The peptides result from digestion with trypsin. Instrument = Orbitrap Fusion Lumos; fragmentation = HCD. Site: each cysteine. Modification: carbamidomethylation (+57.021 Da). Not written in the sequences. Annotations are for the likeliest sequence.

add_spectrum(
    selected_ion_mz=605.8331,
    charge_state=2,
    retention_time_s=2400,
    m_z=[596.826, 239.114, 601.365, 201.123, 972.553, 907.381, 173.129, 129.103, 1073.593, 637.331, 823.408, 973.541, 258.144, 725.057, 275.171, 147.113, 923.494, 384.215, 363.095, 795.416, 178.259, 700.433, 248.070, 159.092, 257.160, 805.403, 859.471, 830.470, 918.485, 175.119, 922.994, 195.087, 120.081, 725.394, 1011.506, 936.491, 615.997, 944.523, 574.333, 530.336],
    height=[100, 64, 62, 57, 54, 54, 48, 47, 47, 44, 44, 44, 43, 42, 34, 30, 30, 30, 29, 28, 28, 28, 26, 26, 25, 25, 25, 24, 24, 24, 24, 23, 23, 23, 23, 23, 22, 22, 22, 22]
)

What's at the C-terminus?
Residue: lysine (K).

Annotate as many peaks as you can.
129.103 = y1-18; 147.113 = y1; 159.092 = imm. W; 239.114 = b2; 257.160 = y2-18; 258.144 = y2-17; 275.171 = y2; 574.333 = y4; 596.826 = precursor-18(2+); 637.331 = b6; 795.416 = a7; 805.403 = b7-18; 823.408 = b7; 859.471 = y7; 918.485 = b8-18; 936.491 = b8; 972.553 = y8; 1073.593 = y9

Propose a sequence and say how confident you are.
* HTLGEVWIQK: almost certain

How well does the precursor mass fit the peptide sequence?
The theoretical m/z is 605.8326, which gives an error of +0.9 ppm.

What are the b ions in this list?
b2, b6, b7 and b8.

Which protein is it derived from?
60S ribosomal export protein NMD3 (Nmd3, Q99L48), residues 340 to 349.

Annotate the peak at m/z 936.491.
The signal at m/z 936.491 is annotated b8: the first 8 residues (HTLGEVWI), charge 1+.